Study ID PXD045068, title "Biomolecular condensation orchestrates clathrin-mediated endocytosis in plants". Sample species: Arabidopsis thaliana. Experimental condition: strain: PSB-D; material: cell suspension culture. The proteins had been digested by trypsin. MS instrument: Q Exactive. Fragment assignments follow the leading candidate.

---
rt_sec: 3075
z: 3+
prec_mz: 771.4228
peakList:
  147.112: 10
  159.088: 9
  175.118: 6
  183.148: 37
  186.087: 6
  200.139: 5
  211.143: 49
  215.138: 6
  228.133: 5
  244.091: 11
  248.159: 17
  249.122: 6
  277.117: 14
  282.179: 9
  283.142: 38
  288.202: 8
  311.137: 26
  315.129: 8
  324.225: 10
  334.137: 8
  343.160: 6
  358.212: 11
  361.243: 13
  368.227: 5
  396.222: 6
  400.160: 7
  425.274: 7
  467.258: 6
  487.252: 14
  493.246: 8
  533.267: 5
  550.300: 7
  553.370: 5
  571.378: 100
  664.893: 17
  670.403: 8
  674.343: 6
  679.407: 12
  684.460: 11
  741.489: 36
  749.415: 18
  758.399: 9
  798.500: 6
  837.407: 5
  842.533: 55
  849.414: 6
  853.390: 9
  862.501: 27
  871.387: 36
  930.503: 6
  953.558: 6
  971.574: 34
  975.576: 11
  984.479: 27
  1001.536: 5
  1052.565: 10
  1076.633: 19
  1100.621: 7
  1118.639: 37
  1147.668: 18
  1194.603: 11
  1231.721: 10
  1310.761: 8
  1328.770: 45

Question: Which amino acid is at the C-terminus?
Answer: Lysine (K).

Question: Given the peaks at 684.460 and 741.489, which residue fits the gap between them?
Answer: The step is 57.029; glycine (G) has residue mass 57.021 and matches it.

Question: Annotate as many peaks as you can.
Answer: 147.112 = y1, 248.159 = y2, 361.243 = y3, 571.378 = y5, 684.460 = y6, 741.489 = y7, 842.533 = y8, 971.574 = y9, 1118.639 = y10, 1231.721 = y11, 1328.770 = y12, 664.893 = y12++, 311.137 = b2, 871.387 = b7, 984.479 = b8, 1194.603 = b10, 553.370 = y5-H2O, 953.558 = y9-H2O, 1100.621 = y10-H2O, 1310.761 = y12-H2O, 853.390 = b7-H2O, 283.142 = a2, 183.148 = internal LP-CO, 200.139 = internal QV-CO, 211.143 = internal LP, 215.138 = internal LT, 228.133 = internal QV, 244.091 = internal DQ, 249.122 = internal FE-CO, 277.117 = internal FE, 315.129 = internal ADQ, 324.225 = internal LPL, 334.137 = internal FAD, 343.160 = internal DQV, 358.212 = internal PLF, 425.274 = internal PLLT, 487.252 = internal PLFE

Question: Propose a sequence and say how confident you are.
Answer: FYFADQVLPLFETGIPLLTK
Reliability: very high

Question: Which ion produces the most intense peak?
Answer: Peak at m/z 571.378, assigned y5: the last 5 residues (PLLTK), charge 1+.

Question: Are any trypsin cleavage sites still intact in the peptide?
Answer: It has none.

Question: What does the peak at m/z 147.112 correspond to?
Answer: m/z 147.112 is identified as y1, representing the last residue (K), charge 1+.

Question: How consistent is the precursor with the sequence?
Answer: Calc. m/z 771.4241, error -1.7 ppm.